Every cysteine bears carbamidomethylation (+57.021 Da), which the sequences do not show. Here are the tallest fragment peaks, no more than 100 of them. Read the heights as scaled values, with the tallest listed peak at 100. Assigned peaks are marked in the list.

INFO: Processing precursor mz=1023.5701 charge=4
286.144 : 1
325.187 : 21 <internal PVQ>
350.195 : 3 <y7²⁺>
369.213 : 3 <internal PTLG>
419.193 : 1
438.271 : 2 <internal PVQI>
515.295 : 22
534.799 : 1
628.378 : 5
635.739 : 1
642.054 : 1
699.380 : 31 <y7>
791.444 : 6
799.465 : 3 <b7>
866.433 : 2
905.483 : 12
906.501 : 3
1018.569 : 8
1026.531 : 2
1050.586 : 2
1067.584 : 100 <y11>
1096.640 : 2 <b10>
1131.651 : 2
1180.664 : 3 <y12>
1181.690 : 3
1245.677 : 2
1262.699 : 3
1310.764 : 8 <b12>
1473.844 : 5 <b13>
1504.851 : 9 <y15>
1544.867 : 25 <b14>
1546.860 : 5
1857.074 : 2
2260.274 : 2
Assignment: TIIDSLRPSILTYAPTLGIINNGYPVQIPGTIPEIGGAR (60%)

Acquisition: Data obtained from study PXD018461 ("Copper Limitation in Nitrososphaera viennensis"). The sample comes from Nitrososphaera viennensis EN76. Enzyme used for proteolysis: trypsin. The peptides were measured on Q Exactive Plus. The software merged each recognised isotope cluster into one peak at charge 1.